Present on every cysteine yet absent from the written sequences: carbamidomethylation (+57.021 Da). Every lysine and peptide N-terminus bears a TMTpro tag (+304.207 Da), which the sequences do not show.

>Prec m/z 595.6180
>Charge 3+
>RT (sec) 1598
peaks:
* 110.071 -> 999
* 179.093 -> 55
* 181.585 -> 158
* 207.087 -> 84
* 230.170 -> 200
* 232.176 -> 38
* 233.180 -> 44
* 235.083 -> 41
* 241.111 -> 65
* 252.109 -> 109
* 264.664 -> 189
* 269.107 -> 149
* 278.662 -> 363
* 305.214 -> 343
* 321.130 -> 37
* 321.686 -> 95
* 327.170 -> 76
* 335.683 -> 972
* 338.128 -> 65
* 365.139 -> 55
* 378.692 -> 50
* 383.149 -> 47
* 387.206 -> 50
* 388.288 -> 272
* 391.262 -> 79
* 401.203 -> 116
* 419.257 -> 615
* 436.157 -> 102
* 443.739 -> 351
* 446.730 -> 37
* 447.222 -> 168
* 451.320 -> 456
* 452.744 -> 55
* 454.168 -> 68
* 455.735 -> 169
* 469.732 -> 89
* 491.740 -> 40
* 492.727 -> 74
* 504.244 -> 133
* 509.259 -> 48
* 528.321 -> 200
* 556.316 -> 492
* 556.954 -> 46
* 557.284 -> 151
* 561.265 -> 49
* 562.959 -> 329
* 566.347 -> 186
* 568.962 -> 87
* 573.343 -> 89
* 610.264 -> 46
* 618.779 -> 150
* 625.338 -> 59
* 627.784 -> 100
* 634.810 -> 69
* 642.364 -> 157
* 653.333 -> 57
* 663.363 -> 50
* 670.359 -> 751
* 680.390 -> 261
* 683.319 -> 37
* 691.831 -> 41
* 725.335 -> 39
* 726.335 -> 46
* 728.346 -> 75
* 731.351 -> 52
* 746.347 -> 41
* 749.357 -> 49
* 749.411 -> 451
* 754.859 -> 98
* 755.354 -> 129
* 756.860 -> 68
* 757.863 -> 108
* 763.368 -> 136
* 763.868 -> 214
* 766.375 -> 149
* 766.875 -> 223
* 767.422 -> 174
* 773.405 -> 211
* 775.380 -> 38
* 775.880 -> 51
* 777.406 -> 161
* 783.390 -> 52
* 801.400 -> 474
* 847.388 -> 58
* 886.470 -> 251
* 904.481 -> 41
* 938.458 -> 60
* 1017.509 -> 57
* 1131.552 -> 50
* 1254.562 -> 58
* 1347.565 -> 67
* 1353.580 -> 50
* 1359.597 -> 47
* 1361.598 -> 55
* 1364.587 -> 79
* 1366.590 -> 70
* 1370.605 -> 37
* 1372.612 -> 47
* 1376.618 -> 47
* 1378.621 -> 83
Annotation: 110.071 is immonium H, 335.683 is b3(2+), 670.359 is b3, 419.257 is b1, 556.316 is b2, 801.400 is b4, 451.320 is y1, 749.411 is y4-H3PO4, 278.662 is b2(2+), 443.739 is y5-H3PO4(2+), 305.214 is intact tag, 562.959 is p-H3PO4(3+), 680.390 is y3, 886.470 is y5-H3PO4, 773.405 is a4, 528.321 is a2, 566.347 is y2, 642.364 is a3, 618.779 is b8-H3PO4(2+), 269.107 is int(MH), 504.244 is b6-H3PO4(2+), 401.203 is b4(2+), 252.109 is int(HN), 469.732 is b5(2+), 391.262 is a1, 327.170 is b3-NH3(2+), 492.727 is y5(2+), 1366.590 is y8, 634.810 is y8-H3PO4(2+), 241.111 is int(MH-CO), 938.458 is b5, 847.388 is y4, 1017.509 is y6-H3PO4, 653.333 is b3-NH3, 783.390 is b4-H2O, 663.363 is y3-NH3, 1131.552 is y7-H3PO4, 561.265 is b7-H3PO4(2+), 509.259 is y6-H3PO4(2+), 383.149 is int(HNM)
Ranking:
- NHNMHS(+79.97)NDK - confident
Elemental formula: C58[13C]14H116N19[15N]4O25PS; Calculated monoisotopic mass: 1783.8322 Da; Bonds covered: 8 of 8; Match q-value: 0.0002; From protein: Kelch domain-containing protein, putative (PF3D7_1468100, Q8IKF6); Residues: 1077-1085; Neutral mass: 1783.832 Da; Order not fixed by the main ion series: none

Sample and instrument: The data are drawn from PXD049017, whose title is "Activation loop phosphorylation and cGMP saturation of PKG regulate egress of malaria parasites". The sample was sourced from Plasmodium falciparum 3D7. Experimental condition: strain: 3D7; material: schizonts; treatment: compound 2 for 2 h then washout for 15 min; extract: phosphopeptides (SMOAC TiO2 and Fe-NTA), high pH reversed-phase fraction; tmt mix: PKG-GFP control, pkg T695A and pkg T695E lines (rapamycin treated), 3 biological x 2 technical replicates; fraction: 4. Proteins were subjected to digestion with trypsin. Instrument = Orbitrap Eclipse; fragmentation = HCD.